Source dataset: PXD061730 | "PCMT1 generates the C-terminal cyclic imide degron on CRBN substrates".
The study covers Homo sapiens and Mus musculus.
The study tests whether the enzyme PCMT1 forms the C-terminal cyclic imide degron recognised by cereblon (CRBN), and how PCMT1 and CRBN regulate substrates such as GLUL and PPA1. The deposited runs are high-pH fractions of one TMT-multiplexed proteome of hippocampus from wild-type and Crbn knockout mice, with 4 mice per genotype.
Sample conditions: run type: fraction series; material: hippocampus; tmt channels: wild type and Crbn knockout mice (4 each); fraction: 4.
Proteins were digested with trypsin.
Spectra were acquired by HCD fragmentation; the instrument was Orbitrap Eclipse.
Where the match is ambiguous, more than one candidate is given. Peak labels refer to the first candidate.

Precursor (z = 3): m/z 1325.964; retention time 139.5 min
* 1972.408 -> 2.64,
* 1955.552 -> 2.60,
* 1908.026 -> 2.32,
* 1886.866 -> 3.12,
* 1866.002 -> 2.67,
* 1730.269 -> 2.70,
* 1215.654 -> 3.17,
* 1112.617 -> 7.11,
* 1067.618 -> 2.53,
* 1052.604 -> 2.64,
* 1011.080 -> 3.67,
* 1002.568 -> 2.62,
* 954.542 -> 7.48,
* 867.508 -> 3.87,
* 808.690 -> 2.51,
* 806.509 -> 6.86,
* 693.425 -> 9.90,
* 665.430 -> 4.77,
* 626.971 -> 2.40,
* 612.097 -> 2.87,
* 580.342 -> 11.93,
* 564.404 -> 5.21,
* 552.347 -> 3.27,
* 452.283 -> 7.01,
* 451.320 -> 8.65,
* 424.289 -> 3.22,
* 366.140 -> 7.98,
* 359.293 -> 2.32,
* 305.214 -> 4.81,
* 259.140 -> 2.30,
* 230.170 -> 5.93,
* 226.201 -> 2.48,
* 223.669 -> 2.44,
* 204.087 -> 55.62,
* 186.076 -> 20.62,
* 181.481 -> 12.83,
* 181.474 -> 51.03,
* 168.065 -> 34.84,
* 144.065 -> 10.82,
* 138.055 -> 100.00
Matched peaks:
- ox HexNAc fragment, 138.055
- ox HexNAc, 204.087
- ox HexNAc-2H2O, 168.065
- ox HexNAc-H2O, 186.076
- b2, 580.342
- ox HexNAc fragment, 144.065
- b3, 693.425
- y1, 451.320
- ox HexHexNAc, 366.140
- y6, 954.542
- Y1 2+, 1112.617
- b1, 452.283
- b4, 806.509
- y2, 564.404
- cleaved tag, 305.214
- a3, 665.430
- y5, 867.508
- Y0 2+, 1011.080
- a2, 552.347
- a1, 424.289
- y8, 1215.654
- b6, 1067.618
Interpretation: (tmtpro)-FQLLNFSSSELK(tmtpro) plus an N-glycan near 1955 Da; its composition is open
Est. probability: 90%
Next best: none